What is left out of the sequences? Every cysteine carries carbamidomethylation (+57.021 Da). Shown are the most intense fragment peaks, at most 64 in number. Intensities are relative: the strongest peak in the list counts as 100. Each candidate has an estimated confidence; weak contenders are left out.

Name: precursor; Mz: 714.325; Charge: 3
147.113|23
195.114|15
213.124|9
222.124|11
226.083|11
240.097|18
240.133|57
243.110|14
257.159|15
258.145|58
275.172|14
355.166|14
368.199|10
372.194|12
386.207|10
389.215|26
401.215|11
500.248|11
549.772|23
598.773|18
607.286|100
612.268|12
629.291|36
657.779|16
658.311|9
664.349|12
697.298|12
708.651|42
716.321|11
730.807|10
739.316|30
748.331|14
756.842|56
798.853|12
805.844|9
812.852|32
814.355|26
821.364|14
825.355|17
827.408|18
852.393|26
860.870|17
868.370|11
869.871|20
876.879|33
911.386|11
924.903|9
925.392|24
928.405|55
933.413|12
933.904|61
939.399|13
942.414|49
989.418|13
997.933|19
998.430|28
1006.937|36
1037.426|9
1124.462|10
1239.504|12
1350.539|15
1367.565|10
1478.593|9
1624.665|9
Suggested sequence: KEQQDSPDDRDYFQNQK (confidence 99%)
Mods: none | Cleavages seen: 14 of 16 | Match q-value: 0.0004 | Precursor neutral mass: 2139.953 Da | Order taken from the database: P7-D8, R10-D11
Assignments:
147.113|23 y1
195.114|15 y3++
213.124|9 ?
222.124|11 ?
226.083|11 ?
240.097|18 ?
240.133|57 b2-H2O
243.110|14 QN internal
257.159|15 ?
258.145|58 b2
275.172|14 y2
355.166|14 ?
368.199|10 ?
372.194|12 y3-NH3
386.207|10 b3
389.215|26 y3
401.215|11 ?
500.248|11 y4-NH3
549.772|23 y8++
598.773|18 y9-NH3++
607.286|100 y9++
612.268|12 b5-NH3
629.291|36 b5
657.779|16 b11++
658.311|9 ?
664.349|12 y5
697.298|12 ?
708.651|42 parent-NH3+++
716.321|11 b6
730.807|10 b12-NH3++
739.316|30 b12++
748.331|14 y12-NH3++
756.842|56 y12++
798.853|12 ?
805.844|9 y13-NH3++
812.852|32 b13++
814.355|26 y13++
821.364|14 ?
825.355|17 ?
827.408|18 y6
852.393|26 ?
860.870|17 ?
868.370|11 b14-NH3++
869.871|20 y14-NH3++
876.879|33 b14++
911.386|11 b8-NH3
924.903|9 b15-H2O++
925.392|24 ?
928.405|55 b8
933.413|12 y15-H2O++
933.904|61 b15++
939.399|13 ?
942.414|49 ?
989.418|13 b16-NH3++
997.933|19 b16++
998.430|28 y16-NH3++
1006.937|36 y16++
1037.426|9 ?
1124.462|10 ?
1239.504|12 ?
1350.539|15 ?
1367.565|10 ?
1478.593|9 ?
1624.665|9 ?

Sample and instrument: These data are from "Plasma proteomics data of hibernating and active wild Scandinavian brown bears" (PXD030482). The sample material stems from Ursus arctos arctos. Recorded for this sample: material: blood plasma (EDTA); extract: 50K MWCO filter permeate. The peptides come from proteins digested with trypsin. Acquired on Q Exactive HF with HCD.